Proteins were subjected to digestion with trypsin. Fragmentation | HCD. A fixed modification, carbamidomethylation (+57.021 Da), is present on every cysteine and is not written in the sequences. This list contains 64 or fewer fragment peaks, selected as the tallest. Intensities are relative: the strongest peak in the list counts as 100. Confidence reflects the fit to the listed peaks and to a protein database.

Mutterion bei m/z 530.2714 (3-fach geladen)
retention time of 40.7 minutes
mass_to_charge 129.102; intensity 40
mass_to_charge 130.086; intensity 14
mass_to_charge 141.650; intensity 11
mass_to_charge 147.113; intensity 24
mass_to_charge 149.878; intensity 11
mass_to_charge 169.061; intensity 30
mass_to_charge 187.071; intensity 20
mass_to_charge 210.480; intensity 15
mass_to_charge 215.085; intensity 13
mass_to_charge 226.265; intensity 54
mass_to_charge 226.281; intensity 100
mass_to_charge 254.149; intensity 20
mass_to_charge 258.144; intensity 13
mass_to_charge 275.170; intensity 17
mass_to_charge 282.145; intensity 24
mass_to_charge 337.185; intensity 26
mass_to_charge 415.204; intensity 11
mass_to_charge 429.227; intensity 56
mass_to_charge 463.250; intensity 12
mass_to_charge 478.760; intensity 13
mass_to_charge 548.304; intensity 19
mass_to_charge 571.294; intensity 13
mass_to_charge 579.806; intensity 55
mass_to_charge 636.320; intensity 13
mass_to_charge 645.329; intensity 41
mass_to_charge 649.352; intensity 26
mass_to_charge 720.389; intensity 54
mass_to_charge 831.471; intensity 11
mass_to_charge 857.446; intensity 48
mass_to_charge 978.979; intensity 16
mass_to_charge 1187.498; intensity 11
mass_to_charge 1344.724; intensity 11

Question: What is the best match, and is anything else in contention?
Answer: EGLMTTVHATTATQK
Confidence in the match: 0.99

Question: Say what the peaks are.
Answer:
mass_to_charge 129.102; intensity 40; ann y1-H2O
mass_to_charge 130.086; intensity 14; ann y1-NH3
mass_to_charge 141.650; intensity 11; ann ?
mass_to_charge 147.113; intensity 24; ann y1
mass_to_charge 149.878; intensity 11; ann ?
mass_to_charge 169.061; intensity 30; ann b2-H2O
mass_to_charge 187.071; intensity 20; ann b2
mass_to_charge 210.480; intensity 15; ann ?
mass_to_charge 215.085; intensity 13; ann ?
mass_to_charge 226.265; intensity 54; ann ?
mass_to_charge 226.281; intensity 100; ann ?
mass_to_charge 254.149; intensity 20; ann ?
mass_to_charge 258.144; intensity 13; ann y2-NH3
mass_to_charge 275.170; intensity 17; ann y2
mass_to_charge 282.145; intensity 24; ann b3-H2O
mass_to_charge 337.185; intensity 26; ann ?
mass_to_charge 415.204; intensity 11; ann ?
mass_to_charge 429.227; intensity 56; ann y8^2
mass_to_charge 463.250; intensity 12; ann ?
mass_to_charge 478.760; intensity 13; ann y9^2
mass_to_charge 548.304; intensity 19; ann y5
mass_to_charge 571.294; intensity 13; ann y11-NH3^2
mass_to_charge 579.806; intensity 55; ann y11^2
mass_to_charge 636.320; intensity 13; ann y12-H2O^2
mass_to_charge 645.329; intensity 41; ann y12^2
mass_to_charge 649.352; intensity 26; ann y6
mass_to_charge 720.389; intensity 54; ann y7
mass_to_charge 831.471; intensity 11; ann ?
mass_to_charge 857.446; intensity 48; ann y8
mass_to_charge 978.979; intensity 16; ann ?
mass_to_charge 1187.498; intensity 11; ann ?
mass_to_charge 1344.724; intensity 11; ann ?

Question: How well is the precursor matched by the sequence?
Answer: Calculated m/z: 530.2715; error: -0.2 ppm.

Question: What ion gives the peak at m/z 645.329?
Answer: The signal at m/z 645.329 is annotated y12^2: the last 12 residues (MTTVHATTATQK), charge 2+.

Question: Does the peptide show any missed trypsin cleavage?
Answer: It has none.

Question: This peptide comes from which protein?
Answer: Glyceraldehyde-3-phosphate dehydrogenase, cytosolic (GAPC, P49644, Chlamydomonas reinhardtii), residues 174 to 188; it is shared, with other genes numbering 1.